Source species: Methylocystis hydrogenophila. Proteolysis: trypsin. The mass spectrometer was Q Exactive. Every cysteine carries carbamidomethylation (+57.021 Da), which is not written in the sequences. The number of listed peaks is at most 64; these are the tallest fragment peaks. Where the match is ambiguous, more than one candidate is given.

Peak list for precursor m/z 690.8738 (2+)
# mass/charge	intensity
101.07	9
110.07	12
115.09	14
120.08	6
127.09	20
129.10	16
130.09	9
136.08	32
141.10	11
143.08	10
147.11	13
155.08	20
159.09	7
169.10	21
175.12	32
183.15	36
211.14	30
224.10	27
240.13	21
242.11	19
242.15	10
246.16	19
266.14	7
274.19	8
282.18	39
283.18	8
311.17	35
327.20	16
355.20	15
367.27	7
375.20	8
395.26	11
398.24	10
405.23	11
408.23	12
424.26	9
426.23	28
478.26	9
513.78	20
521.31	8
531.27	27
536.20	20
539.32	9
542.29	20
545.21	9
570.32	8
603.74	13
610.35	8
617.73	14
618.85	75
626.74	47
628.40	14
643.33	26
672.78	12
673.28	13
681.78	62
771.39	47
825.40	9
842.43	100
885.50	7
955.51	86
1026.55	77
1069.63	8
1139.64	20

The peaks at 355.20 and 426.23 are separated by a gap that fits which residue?
It works out to 71.03, which fits alanine (A) (residue mass 71.04).

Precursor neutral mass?
1379.733 Da, the result of (m/z minus 1.00728) times 2.

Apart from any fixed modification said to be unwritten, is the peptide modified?
The answer is no.

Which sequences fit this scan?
{"GSPLALAQTHMVR": "almost certain"}

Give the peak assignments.
immonium Q at 101.07, immonium H at 110.07, y1 at 175.12, internal PL-CO at 183.15, internal PL at 211.14, b3-H2O at 224.10, b3 at 242.11, y2 at 274.19, internal PLA at 282.18, a4 at 327.20, b4 at 355.20, internal PLAL at 395.26, a5 at 398.24, y3 at 405.23, b5-H2O at 408.23, b5 at 426.23, y8^2 at 478.26, y9^2 at 513.78, b6-H2O at 521.31, b6 at 539.32, y4 at 542.29, y10^2 at 570.32, y11^2 at 618.85, y5 at 643.33, y6 at 771.39, y7 at 842.43, y8 at 955.51, y9 at 1026.55, y10 at 1139.64

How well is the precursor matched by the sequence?
From the calculated m/z, 690.8745, an error of -0.9 ppm follows.